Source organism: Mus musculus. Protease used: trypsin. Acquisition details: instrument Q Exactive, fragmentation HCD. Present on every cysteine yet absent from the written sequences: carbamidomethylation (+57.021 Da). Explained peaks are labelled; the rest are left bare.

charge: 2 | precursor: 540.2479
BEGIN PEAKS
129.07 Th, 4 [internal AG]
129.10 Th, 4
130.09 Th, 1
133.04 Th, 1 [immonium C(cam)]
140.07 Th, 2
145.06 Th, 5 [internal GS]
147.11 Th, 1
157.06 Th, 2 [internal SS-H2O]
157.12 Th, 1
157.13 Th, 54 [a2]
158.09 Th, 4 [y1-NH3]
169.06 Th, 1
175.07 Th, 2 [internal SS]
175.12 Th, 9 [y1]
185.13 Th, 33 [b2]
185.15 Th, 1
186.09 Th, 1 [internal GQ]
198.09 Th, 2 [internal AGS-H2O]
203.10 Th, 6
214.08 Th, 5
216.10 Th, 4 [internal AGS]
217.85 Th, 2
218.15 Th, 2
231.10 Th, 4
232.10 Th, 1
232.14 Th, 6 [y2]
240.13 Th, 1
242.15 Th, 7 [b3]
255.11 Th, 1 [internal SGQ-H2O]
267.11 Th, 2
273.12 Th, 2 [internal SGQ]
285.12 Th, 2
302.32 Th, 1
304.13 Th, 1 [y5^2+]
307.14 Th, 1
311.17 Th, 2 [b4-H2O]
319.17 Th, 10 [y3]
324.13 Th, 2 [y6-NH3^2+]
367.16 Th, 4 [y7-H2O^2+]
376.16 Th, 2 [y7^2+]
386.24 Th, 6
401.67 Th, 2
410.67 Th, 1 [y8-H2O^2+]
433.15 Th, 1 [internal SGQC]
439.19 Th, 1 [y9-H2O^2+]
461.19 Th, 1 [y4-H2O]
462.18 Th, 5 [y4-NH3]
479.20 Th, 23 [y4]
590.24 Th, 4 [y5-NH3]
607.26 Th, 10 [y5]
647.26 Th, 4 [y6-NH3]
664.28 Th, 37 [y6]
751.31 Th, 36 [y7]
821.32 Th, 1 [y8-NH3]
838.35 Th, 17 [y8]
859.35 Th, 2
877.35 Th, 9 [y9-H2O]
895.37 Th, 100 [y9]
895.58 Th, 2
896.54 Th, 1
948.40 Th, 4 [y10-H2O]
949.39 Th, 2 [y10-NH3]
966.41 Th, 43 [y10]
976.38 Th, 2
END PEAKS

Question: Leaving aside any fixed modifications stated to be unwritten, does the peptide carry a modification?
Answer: Modifications to report: none.

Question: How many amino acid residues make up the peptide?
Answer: Residue count: 11.

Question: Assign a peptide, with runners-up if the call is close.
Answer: LAGSSGQCSGR
Confidence: 99%

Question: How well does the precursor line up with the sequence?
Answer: Calculated m/z: 540.2486; error: -1.2 ppm.

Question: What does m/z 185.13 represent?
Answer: What appears at m/z 185.13 is b2, namely the first 2 residues (LA), charge 1+.

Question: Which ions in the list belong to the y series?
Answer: y1, y2, y3, y4, y5, y6, y7, y8, y9 and y10.